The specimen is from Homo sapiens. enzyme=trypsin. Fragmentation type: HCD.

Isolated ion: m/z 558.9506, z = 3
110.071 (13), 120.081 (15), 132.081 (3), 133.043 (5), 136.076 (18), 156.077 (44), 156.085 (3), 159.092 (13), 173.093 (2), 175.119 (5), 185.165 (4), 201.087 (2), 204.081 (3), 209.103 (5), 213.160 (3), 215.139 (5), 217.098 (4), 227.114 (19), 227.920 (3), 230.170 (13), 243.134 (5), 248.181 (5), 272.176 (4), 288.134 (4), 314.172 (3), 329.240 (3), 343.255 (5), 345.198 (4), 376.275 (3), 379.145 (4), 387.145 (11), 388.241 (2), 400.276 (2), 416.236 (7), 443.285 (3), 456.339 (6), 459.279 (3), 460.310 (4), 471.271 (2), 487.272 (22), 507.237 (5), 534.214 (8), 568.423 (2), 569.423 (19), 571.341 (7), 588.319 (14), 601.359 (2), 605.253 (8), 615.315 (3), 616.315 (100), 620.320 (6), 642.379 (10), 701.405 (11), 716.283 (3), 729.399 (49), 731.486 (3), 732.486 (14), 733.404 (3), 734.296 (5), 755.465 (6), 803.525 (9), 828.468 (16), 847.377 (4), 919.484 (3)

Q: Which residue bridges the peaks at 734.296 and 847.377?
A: The interval measures 113.081 and matches leucine or isoleucine (L/I), residue mass 113.084.

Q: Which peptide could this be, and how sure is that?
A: [+229.1629]-DAAEIVLEAFC[+57.0215]AH
Assignment confidence: 99%

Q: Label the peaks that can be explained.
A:
110.07: imm H
120.08: imm F
133.04: imm C(cam)
156.08: y1
173.09: int(AE-CO)
185.17: int(IV-CO)
201.09: int(AE)
209.10: y2-H2O
213.16: int(IV)
215.14: int(EI-CO)
227.11: y2
230.17: tag ion
243.13: int(EI)
314.17: int(AEI)
345.20: b1
379.15: int(AFC[+57.0215])
387.15: y3
388.24: a2
416.24: b2
459.28: a3
487.27: b3
534.21: y4
588.32: a4
605.25: y5
616.32: b4
701.41: a5
716.28: y6-H2O
729.40: b5
734.30: y6
828.47: b6
847.38: y7

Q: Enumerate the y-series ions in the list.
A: y1, y2, y3, y4, y5, y6 and y7.

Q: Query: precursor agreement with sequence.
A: The error is +0.8 ppm relative to the theoretical m/z of 558.9501.